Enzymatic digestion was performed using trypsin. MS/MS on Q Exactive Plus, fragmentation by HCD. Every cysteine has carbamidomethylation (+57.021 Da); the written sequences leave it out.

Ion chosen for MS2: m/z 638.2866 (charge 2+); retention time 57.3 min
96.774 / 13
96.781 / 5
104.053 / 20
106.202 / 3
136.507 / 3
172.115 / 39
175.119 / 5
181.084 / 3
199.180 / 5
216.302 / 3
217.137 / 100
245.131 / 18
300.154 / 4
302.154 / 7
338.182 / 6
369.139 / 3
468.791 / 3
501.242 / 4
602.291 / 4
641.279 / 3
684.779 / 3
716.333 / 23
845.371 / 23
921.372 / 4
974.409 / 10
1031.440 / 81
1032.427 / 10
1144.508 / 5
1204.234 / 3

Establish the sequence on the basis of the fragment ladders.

In neutral form, the 2+ precursor at m/z 638.2866 has a mass of 1274.559 Da.

Take water plus a proton (19.018) as the start and read the y series from the C-terminus:
y1 175.119: +156.101 = R
y2 338.182: +163.063 = Y
y3 501.242: +163.060 = Y
y4 602.291: +101.049 = T
y5 716.333: +114.042 = N
y6 845.371: +129.038 = E
y7 974.409: +129.038 = E
y8 1031.440: +57.031 = G
Difference between MH+ and the last y ion: 244.13 = perhaps F + P, or L/I + M (order unknown)

Reading from the N-terminal end, the b series starts at a proton (1.007):
b2 245.131: +244.124 = perhaps F + P, or L/I + M (order unknown)
b3 302.154: +57.023 = G

Partial sequence: <244.124>GEENTYYR.

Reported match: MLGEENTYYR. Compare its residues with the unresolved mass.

- ML: calculated 244.125, observed 244.124
Calculated mass 1274.560 Da; observed 1274.559 Da.

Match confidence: very high
Peak assignments: {"104.05": "immonium M", "175.12": "y1", "217.14": "a2", "245.13": "b2", "300.15": "internal LGE", "302.15": "b3", "338.18": "y2", "501.24": "y3", "602.29": "y4", "716.33": "y5", "845.37": "y6", "921.37": "b8-17", "974.41": "y7", "1031.44": "y8"}